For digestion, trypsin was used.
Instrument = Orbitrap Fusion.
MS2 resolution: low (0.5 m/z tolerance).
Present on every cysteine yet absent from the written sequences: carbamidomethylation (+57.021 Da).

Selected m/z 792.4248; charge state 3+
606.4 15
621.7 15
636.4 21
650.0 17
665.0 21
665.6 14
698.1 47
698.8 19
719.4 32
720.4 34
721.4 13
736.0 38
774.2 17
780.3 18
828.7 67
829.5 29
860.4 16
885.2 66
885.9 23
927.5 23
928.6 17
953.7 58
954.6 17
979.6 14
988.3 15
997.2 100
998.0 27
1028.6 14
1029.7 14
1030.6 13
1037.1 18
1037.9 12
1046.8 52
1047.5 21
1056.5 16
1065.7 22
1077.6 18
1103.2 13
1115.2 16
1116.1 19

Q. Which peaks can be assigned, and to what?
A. y6 606.4 | y12 2+ 650.0 | y20 3+ 698.1 | y7 719.4 | b7 720.4 | b7 M+1 721.4 | y21 3+ 736.0 | y16 2+ 828.7 | y17 2+ 885.2 | y9 927.5 | y9 M+1 928.6 | y18 2+ 953.7 | y19 2+ 997.2 | b20 2+ 1037.1 | y20 2+ 1046.8 | y10 1056.5 | b21 2+ 1065.7 | b11 1077.6 | y21 2+ 1103.2 | b22 2+ 1115.2

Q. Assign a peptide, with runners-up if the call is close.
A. GLIVSHLSNGVLEEHALSSEGVK
Match probability: 99%
Runners-up: none in contention

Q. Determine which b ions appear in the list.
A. b7, b11, b20, b21 and b22.